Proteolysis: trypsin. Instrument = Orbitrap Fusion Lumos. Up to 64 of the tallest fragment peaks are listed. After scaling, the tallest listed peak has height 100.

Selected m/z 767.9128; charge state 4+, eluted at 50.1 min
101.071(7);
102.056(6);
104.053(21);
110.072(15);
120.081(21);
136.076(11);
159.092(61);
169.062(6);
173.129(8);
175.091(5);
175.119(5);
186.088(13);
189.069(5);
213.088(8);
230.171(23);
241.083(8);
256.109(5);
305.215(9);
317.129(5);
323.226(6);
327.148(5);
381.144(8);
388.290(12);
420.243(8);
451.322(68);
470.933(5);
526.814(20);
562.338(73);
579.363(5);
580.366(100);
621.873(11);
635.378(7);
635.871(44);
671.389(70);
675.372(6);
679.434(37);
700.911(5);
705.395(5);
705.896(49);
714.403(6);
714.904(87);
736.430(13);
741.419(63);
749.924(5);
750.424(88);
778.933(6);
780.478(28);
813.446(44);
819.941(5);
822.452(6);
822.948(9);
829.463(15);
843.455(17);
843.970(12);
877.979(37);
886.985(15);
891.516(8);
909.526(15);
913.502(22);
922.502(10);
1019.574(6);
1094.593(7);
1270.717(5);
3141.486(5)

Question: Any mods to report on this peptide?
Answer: Yes - a TMTpro tag on the N-terminus, a TMTpro tag on K2 and a TMTpro tag on K20.

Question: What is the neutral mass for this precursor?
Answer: First m/z − 1.00728, then × 4: 3067.622 Da.

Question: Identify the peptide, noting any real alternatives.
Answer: (+304.21)-DK(+304.21)AEAFASAWSAMGQETVEK(+304.21), very high, 99%

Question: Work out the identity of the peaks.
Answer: 101.07 -> imm. Q | 102.06 -> imm. E | 104.05 -> imm. M | 120.08 -> imm. F | 159.09 -> imm. W | 186.09 -> int(GQ) | 189.07 -> int(MG) | 305.22 -> tag ion | 317.13 -> int(MGQ) | 420.24 -> b1 | 451.32 -> y1 | 526.81 -> b4(2+) | 562.34 -> b5(2+) | 580.37 -> y2 | 635.87 -> b6(2+) | 671.39 -> b7(2+) | 679.43 -> y3 | 705.90 -> b8-H2O(2+) | 714.90 -> b8(2+) | 741.42 -> b9-H2O(2+) | 750.42 -> b9(2+) | 780.48 -> y4 | 843.46 -> b10(2+) | 877.98 -> b11-H2O(2+) | 886.99 -> b11(2+) | 891.52 -> y5-H2O | 909.53 -> y5 | 913.50 -> b12-H2O(2+) | 922.50 -> b12(2+) | 1019.57 -> y6-H2O | 1094.59 -> y7 | 1270.72 -> b6

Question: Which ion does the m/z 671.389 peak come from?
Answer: The m/z 671.389 peak is b7(2+), meaning the first 7 residues (DKAEAFA), charge 2+.

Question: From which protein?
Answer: COMM domain-containing protein 10 (Commd10, Q8JZY2), residues 104 to 123.

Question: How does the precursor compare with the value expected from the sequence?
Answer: Referenced to the computed m/z of 767.9099, the error is +3.7 ppm.

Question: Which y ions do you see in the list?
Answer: y1, y2, y3, y4, y5 and y7.